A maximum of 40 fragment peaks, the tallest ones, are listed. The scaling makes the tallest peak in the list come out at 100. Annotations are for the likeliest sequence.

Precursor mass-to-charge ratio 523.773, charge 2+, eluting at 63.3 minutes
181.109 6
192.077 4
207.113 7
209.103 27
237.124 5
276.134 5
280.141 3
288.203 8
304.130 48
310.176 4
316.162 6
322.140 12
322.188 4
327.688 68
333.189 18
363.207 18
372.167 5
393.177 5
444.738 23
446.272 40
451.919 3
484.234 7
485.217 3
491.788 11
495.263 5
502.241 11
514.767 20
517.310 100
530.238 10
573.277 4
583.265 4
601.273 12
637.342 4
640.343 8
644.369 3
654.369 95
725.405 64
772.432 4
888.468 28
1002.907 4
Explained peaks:
y6	654.369
y6²⁺	327.688
y7	725.405
y7²⁺	363.207
b3	322.140
b4	393.177
y6-NH3	637.342
b3-H2O	304.130
p-H2O²⁺	514.767
What it could be:
1) YSAAIAASHR (0.60)
Observed mass: 1045.531 Da

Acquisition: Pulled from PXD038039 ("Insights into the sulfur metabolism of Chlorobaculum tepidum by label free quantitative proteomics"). Taxon: Chlorobaculum tepidum TLS. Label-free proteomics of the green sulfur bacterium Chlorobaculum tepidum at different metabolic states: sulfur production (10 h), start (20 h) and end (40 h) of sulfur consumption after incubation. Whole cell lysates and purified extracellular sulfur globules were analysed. Experimental condition: material: whole cell lysate; time: 40 hours post incubation. Proteins were cut into peptides with trypsin. Fragmentation was carried out by HCD.